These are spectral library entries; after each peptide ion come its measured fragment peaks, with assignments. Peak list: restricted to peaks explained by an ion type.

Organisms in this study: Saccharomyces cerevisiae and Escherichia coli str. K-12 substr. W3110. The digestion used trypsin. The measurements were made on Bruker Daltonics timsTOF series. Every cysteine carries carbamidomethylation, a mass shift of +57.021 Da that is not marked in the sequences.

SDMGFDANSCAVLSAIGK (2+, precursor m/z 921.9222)
317.221, Intensität 45 y3
388.255, Intensität 50 y4
475.287, Intensität 86 y5
510.201, Intensität 31 a5
520.188, Intensität 28 b5-H2O
538.191, Intensität 35 b5
588.369, Intensität 90 y6
635.208, Intensität 16 b6-H2O
653.229, Intensität 62 b6
758.474, Intensität 24 y8
912.909, Intensität 38 prec-H2O^2+
918.515, Intensität 40 y9
1005.531, Intensität 90 y10
1119.583, Intensität 100 y11
1255.473, Intensität 23 b12
1305.643, Intensität 63 y13
1452.710, Intensität 47 y14
1640.774, Intensität 89 y16
Estimated confidence: very high, 99%

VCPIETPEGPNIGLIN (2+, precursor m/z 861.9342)
260.105, Intensität 16 b2
284.198, Intensität 8 int(IGL)
340.187, Intensität 11 int(PIE)
416.250, Intensität 17 y4
441.233, Intensität 21 int(PIET)
470.240, Intensität 20 b4
538.289, Intensität 7 int(PIETP)
599.285, Intensität 43 b5
608.305, Intensität 24 int(PEGPNI)
672.341, Intensität 17 a6
682.331, Intensität 34 b6-H2O
700.331, Intensität 93 b6
797.458, Intensität 36 y8
1005.547, Intensität 17 y10-H2O
1006.521, Intensität 8 y10-NH3
1023.545, Intensität 100 y10
1124.584, Intensität 34 y11
1176.518, Intensität 12 b11-H2O
1194.547, Intensität 13 b11
1307.633, Intensität 34 b12
1347.631, Intensität 12 b13-NH3
1477.733, Intensität 25 b14
Estimated confidence: very high, 99%